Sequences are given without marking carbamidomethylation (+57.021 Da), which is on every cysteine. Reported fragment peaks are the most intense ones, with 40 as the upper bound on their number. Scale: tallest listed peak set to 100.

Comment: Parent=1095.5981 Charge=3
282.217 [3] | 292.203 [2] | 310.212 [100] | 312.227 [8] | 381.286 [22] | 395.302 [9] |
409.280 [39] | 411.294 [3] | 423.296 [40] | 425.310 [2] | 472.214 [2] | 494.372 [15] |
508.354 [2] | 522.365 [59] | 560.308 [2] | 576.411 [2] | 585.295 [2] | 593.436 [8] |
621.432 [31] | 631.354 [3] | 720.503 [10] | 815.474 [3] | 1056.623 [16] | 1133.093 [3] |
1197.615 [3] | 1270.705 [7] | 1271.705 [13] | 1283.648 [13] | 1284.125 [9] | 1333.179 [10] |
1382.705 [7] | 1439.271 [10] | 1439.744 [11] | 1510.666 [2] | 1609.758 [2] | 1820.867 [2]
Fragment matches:
b3: 310.212
b5: 522.365
internal PLVL: 423.296
b4: 409.280
b6: 621.432
a4: 381.286
y11: 1056.623
a5: 494.372
b7: 720.503
internal VLV: 312.227
a6: 593.436
y13: 1270.705
y9: 815.474
internal VLVV: 411.294
a3: 282.217
y7: 631.354
b3-H2O: 292.203
internal LVLV: 425.310
y6: 560.308
What it could be:
  VPLVLVVGDEPTSGPRPWDVDQIALASAVGAR (0.90)
PTMs: none; Chemical formula: C147H238N40O45; Calculated monoisotopic mass: 3283.7565 Da; Intensity explained: 79%; Backbone bonds with an ion: 10 of 31; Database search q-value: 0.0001

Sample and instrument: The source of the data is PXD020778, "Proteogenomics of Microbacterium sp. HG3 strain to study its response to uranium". Material from Microbacterium sp. was analysed. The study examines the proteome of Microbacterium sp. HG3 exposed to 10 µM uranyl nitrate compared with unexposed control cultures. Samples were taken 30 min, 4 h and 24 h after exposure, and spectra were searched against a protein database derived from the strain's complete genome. Proteins were separated by SDS-PAGE, gel bands were excised and digested with trypsin, and peptides were analysed by nanoLC-MS/MS with a 180-min gradient on a Q Exactive HF. Experimental condition: strain: HG3. Proteins were digested with trypsin. Acquired on Q Exactive HF.